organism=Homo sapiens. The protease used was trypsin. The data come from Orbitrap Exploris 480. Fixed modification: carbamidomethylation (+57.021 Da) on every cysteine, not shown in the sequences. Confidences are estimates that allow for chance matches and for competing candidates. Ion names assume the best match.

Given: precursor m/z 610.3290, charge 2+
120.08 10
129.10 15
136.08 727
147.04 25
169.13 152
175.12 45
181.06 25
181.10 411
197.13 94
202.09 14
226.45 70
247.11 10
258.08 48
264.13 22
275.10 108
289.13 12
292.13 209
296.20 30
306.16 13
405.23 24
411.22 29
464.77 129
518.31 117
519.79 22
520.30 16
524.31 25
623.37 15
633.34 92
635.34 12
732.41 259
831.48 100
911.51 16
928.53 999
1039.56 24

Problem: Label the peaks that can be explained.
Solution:
| m/z | ion |
|---|---|
| 928.53 | y8 |
| 136.08 | Y immonium |
| 732.41 | y6 |
| 292.13 | b2 |
| 169.13 | int PV-CO |
| 464.77 | y8++ |
| 518.31 | y4 |
| 275.10 | b2-NH3 |
| 831.48 | y7 |
| 197.13 | int PV |
| 633.34 | y5 |
| 175.12 | y1 |
| 296.20 | int PVV |
| 524.31 | int PVVDL |
| 405.23 | y3 |
| 1039.56 | y9-NH3 |
| 519.79 | y9-H2O++ |
| 264.13 | a2 |
| 911.51 | y8-NH3 |
| 623.37 | int PVVDLV |
| 306.16 | y2 |
| 289.13 | y2-NH3 |

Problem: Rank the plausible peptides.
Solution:
* YQPVVDLVMR: 0.99

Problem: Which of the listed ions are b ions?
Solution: b2.

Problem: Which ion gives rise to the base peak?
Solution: m/z 928.53 is identified as y8, representing the last 8 residues (PVVDLVMR), charge 1+.

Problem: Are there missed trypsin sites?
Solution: There are none.

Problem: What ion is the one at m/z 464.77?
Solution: The peak at m/z 464.77 is the ion y8++, which here means the last 8 residues (PVVDLVMR), charge 2+.